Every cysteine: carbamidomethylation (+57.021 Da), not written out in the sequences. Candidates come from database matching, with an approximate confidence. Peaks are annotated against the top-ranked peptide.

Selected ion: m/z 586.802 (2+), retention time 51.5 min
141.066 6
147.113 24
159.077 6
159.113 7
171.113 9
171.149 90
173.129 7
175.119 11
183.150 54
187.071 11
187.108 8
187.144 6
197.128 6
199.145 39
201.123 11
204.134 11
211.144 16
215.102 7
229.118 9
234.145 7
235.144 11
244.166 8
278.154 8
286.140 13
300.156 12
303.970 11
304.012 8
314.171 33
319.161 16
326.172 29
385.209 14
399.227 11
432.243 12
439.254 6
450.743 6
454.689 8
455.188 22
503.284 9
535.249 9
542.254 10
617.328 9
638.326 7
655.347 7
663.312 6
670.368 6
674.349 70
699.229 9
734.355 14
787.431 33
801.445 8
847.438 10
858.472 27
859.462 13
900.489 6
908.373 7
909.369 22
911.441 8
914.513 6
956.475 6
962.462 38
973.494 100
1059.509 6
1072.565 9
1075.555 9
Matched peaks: 183.15 = a2; 962.46 = y9; 326.17 = b3; 147.11 = y1; 211.14 = b2; 734.36 = y7; 300.16 = int DLA; 847.44 = y8; 535.25 = y5; 1075.56 = y10; 278.15 = y2; 663.31 = y6; 439.25 = b4
Ranking: {"PLDLAQGAEMK": 0.99}
Matched intensity: 23%
Cleavages seen: 8 of 10
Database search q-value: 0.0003
Precursor neutral mass: 1171.589 Da
Order not fixed by the main ion series: G7-E9

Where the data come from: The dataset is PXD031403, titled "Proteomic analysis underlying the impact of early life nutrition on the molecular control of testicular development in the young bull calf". Species sampled: Bos taurus. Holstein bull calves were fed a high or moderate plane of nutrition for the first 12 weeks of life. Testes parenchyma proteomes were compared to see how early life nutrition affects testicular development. Conditions of this sample: material: testes parenchyma. The proteins underwent trypsin digestion. Recorded with HCD fragmentation (instrument: Q Exactive).